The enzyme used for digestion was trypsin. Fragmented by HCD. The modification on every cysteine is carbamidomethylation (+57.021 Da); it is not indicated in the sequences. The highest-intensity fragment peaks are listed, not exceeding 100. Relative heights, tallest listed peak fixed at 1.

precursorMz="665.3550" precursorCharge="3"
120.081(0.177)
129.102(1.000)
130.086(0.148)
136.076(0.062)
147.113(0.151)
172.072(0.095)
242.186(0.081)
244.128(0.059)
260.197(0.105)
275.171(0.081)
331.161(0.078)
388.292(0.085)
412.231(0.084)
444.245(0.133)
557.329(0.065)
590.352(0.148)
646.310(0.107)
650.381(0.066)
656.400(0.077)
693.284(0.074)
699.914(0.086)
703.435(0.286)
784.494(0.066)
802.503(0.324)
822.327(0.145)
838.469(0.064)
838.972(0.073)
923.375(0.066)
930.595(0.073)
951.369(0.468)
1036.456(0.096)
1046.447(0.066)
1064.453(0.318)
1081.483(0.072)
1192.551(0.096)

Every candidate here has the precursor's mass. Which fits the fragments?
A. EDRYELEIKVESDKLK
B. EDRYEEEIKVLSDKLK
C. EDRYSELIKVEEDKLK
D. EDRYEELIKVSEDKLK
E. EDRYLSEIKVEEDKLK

The answer is EDRYEEEIKVLSDKLK, option B.

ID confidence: 0.99
Fragment matches: 129.102 (y1-H2O); 951.369 (b7); 802.503 (y7); 1064.453 (b8); 703.435 (y6); 147.113 (y1); 130.086 (y1-NH3); 590.352 (y5); 822.327 (b6); 444.245 (int LSDK); 646.310 (b10^2+); 260.197 (y2); 1036.456 (a8); 1192.551 (b9); 388.292 (y3); 242.186 (y2-H2O); 331.161 (int SDK); 693.284 (b5); 930.595 (y8); 784.494 (y7-H2O); 1046.447 (b8-H2O); 923.375 (a7); 136.076 (Y immonium); 244.128 (int DK)